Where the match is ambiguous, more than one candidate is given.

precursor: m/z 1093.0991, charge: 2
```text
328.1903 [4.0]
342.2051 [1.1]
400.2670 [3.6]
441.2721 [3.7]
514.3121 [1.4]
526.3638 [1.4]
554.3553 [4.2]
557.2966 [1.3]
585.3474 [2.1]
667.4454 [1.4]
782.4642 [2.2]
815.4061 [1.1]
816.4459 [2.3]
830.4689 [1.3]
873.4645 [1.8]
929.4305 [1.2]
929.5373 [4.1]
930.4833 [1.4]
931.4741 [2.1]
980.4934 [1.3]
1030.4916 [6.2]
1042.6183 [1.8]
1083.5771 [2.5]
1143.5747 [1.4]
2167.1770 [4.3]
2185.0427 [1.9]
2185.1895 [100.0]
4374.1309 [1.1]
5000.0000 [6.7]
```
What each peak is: 400.2670 [y3 +PKR]; 514.3121 [y4 +N]; 585.3474 [y5 +A]; 815.4061 [y7 +DD]; 1030.4916 [y9 +TN]; 1143.5747 [y10 +L]; 930.4833 [y16++]; 441.2721 [b4]; 554.3553 [b5 +L]; 667.4454 [b6 +L]; 782.4642 [b7 +D]; 929.5373 [b8 +F]; 1042.6183 [b9 +L]; 526.3638 [a5]; 2185.1895 [precursor]; 342.2051 [DLL internal]
Proposed sequence: LLVDLLDFLLTNDDANPKR (confidence 99%)
Modified residues: none | Elemental formula: C98H161N25O31 | Calculated monoisotopic mass: 2184.1790 Da | Precursor error: +2.1 ppm | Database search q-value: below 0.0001 | Measured neutral mass: 2184.184 Da

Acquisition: Origin (species): Adineta vaga. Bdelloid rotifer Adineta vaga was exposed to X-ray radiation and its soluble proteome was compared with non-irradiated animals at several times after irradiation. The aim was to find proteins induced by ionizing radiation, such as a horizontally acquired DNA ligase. Sample conditions: material: whole animal soluble protein extract. The peptides come from proteins digested with trypsin. Instrument of acquisition: timsTOF Pro.